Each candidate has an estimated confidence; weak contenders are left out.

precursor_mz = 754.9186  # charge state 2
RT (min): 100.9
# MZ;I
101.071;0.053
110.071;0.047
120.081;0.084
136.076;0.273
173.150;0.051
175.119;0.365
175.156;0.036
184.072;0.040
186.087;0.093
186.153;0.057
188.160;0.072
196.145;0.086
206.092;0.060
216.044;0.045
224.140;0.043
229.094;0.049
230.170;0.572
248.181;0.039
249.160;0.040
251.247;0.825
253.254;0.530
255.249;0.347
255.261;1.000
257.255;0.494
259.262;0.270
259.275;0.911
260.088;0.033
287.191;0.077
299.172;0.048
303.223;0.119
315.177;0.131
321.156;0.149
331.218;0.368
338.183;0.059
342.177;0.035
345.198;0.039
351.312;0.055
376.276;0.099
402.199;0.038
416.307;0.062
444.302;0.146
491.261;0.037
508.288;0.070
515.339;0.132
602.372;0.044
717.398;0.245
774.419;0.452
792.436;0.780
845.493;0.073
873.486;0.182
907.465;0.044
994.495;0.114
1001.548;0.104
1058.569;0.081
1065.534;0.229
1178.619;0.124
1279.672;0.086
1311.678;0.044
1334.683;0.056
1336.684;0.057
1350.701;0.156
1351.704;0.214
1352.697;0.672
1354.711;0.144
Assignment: [+229.1629]-TIASDGVQGLYR (secure, 99%)
Modifications: a TMT 6/10/11-plex tag on the N-terminus; Protein match: ADP/ATP translocase (MGAL_10B012675, A0A8B6GV47); Protein positions: 164-175; Protein's organism: Mytilus galloprovincialis; Precursor neutral mass: 1507.823 Da
Fragment assignments:
ion	m/z
Imm-Q	101.07
Imm-Y	136.08
y1	175.12
tag ion	230.17
int SDG	260.09
int QGL	299.17
a1	303.22
y2-NH3	321.16
b1	331.22
y2	338.18
int GVQG	342.18
a2	416.31
b2	444.30
y4-NH3	491.26
y4	508.29
b3	515.34
b4	602.37
b5	717.40
b6	774.42
y7	792.44
a7	845.49
b7	873.49
y8	907.47
y9	994.50
b8	1001.55
b9	1058.57
y10	1065.53
y11	1178.62

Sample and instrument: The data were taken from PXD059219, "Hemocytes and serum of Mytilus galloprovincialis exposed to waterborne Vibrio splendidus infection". Sample from Mytilus galloprovincialis. Recorded for this sample: run type: fraction series; material: hemocytes; tmt mix: 5 control and 5 Vibrio splendidus infected pools; fraction: high pH fraction 4. Digestion protease: trypsin. What were the spectra measured on? LTQ Orbitrap Elite.